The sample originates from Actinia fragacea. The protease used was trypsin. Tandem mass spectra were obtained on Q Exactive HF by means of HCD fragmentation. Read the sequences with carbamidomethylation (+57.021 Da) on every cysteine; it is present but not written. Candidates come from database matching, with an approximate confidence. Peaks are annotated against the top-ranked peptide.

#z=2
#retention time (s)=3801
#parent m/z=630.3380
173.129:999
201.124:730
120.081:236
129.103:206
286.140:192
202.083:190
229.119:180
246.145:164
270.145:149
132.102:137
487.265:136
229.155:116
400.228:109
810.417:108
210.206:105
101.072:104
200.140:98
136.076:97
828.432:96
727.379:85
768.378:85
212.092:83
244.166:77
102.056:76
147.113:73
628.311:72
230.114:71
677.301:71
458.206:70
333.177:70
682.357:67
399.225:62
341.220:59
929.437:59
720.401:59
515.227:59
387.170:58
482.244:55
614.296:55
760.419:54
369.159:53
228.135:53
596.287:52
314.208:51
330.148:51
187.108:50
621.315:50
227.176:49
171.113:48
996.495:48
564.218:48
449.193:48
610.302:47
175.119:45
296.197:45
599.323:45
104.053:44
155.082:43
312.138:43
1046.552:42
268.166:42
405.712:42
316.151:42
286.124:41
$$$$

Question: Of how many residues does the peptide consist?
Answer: Its length is 12 residues.

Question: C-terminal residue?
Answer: Leucine or isoleucine, written L/I.

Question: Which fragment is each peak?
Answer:
y1	132.10
y2	246.15
y3	333.18
b2	201.12
b3	314.21
b6	599.32
b8	828.43
y2-H2O	228.14
y2-NH3	229.12
y3-NH3	316.15
y9-NH3	929.44
b3-H2O	296.20
b7-H2O	682.36
b8-H2O	810.42
a2	173.13
GP internal	155.08
LG internal	171.11
VS internal	187.11
SN internal	202.08
TQ internal	230.11
LGP internal	268.17
GPM internal	286.12
PMT-H2O internal	312.14
PMT internal	330.15
GPMT internal	387.17
PMTQ internal	458.21
immonium Q	101.07
immonium M	104.05

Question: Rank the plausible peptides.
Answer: TVLGPMTQVSNI
Estimated confidence: 0.99